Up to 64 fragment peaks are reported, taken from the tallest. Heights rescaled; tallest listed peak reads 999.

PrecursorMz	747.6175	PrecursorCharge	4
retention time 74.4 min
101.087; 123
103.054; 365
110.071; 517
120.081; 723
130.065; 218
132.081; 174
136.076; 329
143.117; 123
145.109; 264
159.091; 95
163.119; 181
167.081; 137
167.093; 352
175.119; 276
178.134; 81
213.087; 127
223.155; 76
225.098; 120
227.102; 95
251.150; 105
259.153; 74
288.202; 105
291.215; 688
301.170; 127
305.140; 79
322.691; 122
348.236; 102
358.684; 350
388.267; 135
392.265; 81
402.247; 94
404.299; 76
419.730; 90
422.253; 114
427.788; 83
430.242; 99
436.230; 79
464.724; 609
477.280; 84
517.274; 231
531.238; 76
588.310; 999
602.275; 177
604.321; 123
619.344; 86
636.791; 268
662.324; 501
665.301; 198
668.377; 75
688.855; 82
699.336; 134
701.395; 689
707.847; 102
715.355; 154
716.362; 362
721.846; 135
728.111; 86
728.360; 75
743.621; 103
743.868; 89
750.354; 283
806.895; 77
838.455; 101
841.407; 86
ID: [+144.1021]-NWRDPDQTDGLGLSYLSSHIANVER (confidence 0.99)
Calculated mass: 2986.4655 Da
Intensity explained: 52%
Bonds covered: 14 of 24
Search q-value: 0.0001
From protein: Gelsolin (GSN, P06396)
Location: 395-419
Protein's organism: Homo sapiens
Observed mass: 2986.441 Da
Residues whose order the peaks leave open: W2-R3, P5-D6, Q7-D9, S14-S18, N22-E24
Fragment assignments:
- y1, 175.12
- y4, 517.27
- y5, 588.31
- y6, 701.40
- y7, 838.46
- y7²⁺, 419.73
- b1, 259.15
- b3²⁺, 301.17
- b4, 716.36
- b4²⁺, 358.68
- b6²⁺, 464.72
- b9²⁺, 636.79
- b10²⁺, 665.30
- b11²⁺, 721.85
- b12²⁺, 750.35
- b13²⁺, 806.90
- b4-NH3, 699.34
- b14-H2O²⁺, 841.41
- DP internal, 213.09
- HI-CO internal, 223.16
- SH internal, 225.10
- HI internal, 251.15
- HIAN internal, 436.23
- Imm-H, 110.07
- Imm-Y, 136.08
- Imm-W, 159.09
- cleaved tag, 145.11

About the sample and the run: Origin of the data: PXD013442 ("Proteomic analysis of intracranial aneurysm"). The specimen is from Homo sapiens. The sample: material: brain vessel tissue; groups in itraq mix: control and three intracranial aneurysm subgroups (pooled). The peptides come from proteins digested with trypsin. Setup: LTQ Orbitrap, HCD.